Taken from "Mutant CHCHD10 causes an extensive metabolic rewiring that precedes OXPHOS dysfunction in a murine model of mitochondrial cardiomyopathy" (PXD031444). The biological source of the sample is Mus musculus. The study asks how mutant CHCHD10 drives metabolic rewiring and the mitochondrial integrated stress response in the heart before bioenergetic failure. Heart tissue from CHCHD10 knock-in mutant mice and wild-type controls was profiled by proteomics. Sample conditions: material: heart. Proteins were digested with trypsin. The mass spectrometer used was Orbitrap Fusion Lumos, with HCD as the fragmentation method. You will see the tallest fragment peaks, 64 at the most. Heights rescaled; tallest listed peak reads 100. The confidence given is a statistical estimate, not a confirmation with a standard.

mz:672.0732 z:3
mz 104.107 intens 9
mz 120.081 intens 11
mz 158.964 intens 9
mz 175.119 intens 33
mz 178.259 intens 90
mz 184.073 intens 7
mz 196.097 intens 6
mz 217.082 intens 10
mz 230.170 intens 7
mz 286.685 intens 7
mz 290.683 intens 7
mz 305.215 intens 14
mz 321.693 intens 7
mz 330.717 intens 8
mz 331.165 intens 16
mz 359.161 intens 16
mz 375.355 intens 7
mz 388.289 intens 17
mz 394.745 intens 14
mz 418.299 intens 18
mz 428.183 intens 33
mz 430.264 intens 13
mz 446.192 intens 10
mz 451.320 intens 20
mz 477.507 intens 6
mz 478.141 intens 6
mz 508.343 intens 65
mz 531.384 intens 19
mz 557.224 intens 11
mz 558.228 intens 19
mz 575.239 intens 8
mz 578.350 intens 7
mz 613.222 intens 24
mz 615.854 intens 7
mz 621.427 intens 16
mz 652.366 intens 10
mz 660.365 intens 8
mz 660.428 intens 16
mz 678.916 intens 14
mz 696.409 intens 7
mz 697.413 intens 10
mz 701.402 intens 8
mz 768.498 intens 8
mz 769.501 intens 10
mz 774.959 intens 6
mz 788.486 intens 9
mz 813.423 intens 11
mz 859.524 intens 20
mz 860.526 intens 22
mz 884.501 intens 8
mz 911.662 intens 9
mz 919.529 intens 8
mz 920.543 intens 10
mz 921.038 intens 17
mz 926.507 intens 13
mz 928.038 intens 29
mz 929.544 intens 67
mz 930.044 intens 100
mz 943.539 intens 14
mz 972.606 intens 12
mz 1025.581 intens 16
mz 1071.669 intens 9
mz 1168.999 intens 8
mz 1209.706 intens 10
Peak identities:
* 175.119 = y1 +R
* 286.685 = y4 2+ +QLR
* 701.402 = y5 +E
* 943.539 = y7 +IE
* 578.350 = y9 2+ +LV
* 418.299 = b1 +[+304.2071]-L
* 531.384 = b2 +L
* 660.428 = b3 +E
* 788.486 = b4 +Q
* 859.524 = b5 +A
* 972.606 = b6 +L
* 1071.669 = b7 +V
* 920.543 = b13 2+
* 813.423 = y6-NH3
* 926.507 = y7-NH3
* 1025.581 = y8-NH3
* 1209.706 = y10-NH3
* 305.215 = tag ion
* 921.038 = b13 2+ 13C
First choice: [+304.2071]-LLEQALVIEEQLRR
Conf.: 99%
Mods: a TMTpro tag on the N-terminus | Molecular formula: C83[13C]7H157N23[15N]2O26 | Cleavages seen: 10 of 13 | Observed mass: 2013.198 Da